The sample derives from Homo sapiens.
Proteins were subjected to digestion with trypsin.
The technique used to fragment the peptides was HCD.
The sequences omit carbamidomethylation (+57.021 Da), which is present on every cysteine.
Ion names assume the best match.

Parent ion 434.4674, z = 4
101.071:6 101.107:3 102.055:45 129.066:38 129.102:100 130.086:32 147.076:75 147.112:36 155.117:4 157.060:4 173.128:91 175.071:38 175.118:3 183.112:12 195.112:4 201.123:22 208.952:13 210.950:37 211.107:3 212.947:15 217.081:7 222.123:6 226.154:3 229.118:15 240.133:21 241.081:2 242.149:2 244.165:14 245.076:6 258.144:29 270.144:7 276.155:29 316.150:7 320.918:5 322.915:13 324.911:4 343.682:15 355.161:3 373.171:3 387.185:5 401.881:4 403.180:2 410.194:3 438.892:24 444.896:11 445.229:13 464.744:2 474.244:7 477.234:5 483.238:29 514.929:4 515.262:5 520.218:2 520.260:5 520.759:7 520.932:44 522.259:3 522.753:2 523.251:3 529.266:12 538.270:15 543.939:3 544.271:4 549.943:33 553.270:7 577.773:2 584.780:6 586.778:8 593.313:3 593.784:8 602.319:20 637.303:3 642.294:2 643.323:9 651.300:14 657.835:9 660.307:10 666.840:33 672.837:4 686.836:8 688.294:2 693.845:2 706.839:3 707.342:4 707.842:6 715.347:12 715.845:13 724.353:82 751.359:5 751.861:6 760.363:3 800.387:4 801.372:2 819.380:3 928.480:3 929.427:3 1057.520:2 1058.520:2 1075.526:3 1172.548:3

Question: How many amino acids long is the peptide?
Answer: Residue count: 14.

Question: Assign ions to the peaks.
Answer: y1 +K 147.112 | y2 +E 276.155 | y6 819.380 | y6++ 410.194 | y7++ +K 474.244 | y8 +Q 1075.526 | y8++ 538.270 | y9++ +K 602.319 | y9+++ 401.881 | y10++ +E 666.840 | y10+++ 444.896 | y11++ +D 724.353 | y11+++ 483.238 | y12+++ +L 520.932 | y13+++ +S 549.943 | b2 +SS 175.071 | b4 +LD 403.180 | y1-H2O 129.102 | y1-NH3 130.086 | y2-H2O 258.144 | y3-H2O 387.185 | y6-H2O 801.372 | y8-H2O 1057.520 | y8-H2O++ 529.266 | y9-H2O++ 593.313 | y10-H2O++ 657.835 | y11-H2O++ 715.347 | y11-NH3++ 715.845 | b2-H2O 157.060 | b3-H2O 270.144 | a2 147.076 | SL-CO internal 173.128 | SL-H2O internal 183.112 | SL internal 201.123 | DE-CO internal 217.081 | LD internal 229.118 | DE internal 245.076 | SLD internal 316.150 | DEK-H2O internal 355.161 | DEK internal 373.171 | Imm-Q 101.071 | Imm-K 101.107 | Imm-E 102.055 | y10+++ isotope 445.229 | y8-H2O isotope 1058.520

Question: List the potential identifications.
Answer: SSLDEKQKREEEEK, secure

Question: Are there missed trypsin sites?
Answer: 3: after K6, K8 and R9.